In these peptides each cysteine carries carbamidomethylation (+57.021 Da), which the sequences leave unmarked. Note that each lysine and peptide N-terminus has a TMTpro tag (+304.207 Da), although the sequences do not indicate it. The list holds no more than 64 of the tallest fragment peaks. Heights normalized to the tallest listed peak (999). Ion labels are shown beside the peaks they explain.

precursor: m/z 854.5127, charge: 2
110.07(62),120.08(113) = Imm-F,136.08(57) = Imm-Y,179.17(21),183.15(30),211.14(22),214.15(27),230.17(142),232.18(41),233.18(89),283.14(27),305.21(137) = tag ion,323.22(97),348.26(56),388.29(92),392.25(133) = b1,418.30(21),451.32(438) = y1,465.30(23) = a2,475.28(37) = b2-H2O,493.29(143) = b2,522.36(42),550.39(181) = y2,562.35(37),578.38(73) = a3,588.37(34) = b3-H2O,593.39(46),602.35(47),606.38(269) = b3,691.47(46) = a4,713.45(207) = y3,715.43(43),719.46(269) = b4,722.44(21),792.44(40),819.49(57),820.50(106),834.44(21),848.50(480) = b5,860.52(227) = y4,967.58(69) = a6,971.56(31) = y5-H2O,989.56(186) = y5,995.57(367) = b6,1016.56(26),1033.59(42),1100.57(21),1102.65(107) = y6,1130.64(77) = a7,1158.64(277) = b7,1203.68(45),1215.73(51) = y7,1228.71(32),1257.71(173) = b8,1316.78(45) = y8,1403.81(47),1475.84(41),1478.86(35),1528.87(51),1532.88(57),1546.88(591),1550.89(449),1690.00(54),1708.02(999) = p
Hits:
- STLLEFYVK - 99%
Chemical formula: C69[13C]14H132N12[15N]4O21 | Mass error: +0.3 ppm | Intensity explained: 66% | Source protein: Stalled ribosome sensor GCN1 (Gcn1, F1LRI5) | Protein positions: 221-229 | Protein's organism: Rattus norvegicus

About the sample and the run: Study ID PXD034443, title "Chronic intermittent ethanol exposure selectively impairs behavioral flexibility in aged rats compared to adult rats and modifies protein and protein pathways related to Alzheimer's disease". The origin of the sample is Rattus norvegicus. Conditions of this sample: material: hippocampus; time: aged (70 weeks old at start); tmt mix: ethanol gavage and water gavage rats; fraction: 16. Digested with trypsin. Data were collected on Q Exactive HF.